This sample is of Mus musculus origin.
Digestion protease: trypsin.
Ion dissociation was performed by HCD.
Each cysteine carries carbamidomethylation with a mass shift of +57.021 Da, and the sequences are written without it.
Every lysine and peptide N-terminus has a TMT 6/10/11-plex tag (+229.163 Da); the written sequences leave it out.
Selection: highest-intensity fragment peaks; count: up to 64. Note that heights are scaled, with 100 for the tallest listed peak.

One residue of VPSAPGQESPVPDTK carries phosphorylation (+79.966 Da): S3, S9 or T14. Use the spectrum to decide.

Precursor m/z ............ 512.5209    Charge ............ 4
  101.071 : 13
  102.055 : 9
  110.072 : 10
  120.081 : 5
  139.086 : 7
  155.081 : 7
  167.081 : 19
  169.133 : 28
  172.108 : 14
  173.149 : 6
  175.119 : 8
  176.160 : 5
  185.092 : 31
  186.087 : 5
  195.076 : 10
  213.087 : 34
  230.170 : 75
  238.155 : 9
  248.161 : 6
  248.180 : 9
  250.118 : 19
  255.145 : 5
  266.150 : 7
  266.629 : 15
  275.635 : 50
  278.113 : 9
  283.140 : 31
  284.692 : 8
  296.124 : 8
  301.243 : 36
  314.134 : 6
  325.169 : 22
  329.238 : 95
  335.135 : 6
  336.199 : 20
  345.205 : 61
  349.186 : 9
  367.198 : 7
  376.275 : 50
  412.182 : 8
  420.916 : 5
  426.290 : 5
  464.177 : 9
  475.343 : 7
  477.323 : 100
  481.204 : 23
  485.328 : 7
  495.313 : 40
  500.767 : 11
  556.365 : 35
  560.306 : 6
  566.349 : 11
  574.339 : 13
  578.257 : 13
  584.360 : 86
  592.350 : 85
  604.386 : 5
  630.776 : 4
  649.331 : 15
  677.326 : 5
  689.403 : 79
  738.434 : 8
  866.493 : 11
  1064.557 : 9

VPSAPGQES(ph)PVPDTK, modified at S9. y2+ at 477.323, y3+ at 592.350 and y4+ at 689.403 can be matched with the modification on S9, but not with it on T14. What is seen for b4+ at 584.360, b6+ at 738.434 and b7+ at 866.493 fits S9 and does not fit S3.

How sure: confident, 99%
Peak identities:
* 101.071 = immonium Q
* 102.055 = immonium E
* 155.081 = int(PG)
* 167.081 = int(PS-H2O)
* 185.092 = int(PS)
* 186.087 = int(GQ)
* 213.087 = int(PD)
* 230.170 = intact tag
* 283.140 = int(PGQ)
* 296.124 = int(PDT-H2O)
* 301.243 = a1+
* 314.134 = int(PDT)
* 329.238 = b1+
* 336.199 = y4-H2O++
* 345.205 = y4++
* 376.275 = y1+
* 412.182 = int(PGQE)
* 426.290 = b2+
* 477.323 = y2+
* 485.328 = a3+
* 495.313 = b3-H2O+
* 556.365 = a4+
* 566.349 = b4-H2O+
* 574.339 = y3-H2O+
* 584.360 = b4+
* 592.350 = y3+
* 689.403 = y4+
* 738.434 = b6+
* 866.493 = b7+
* 1064.557 = b9-H3PO4+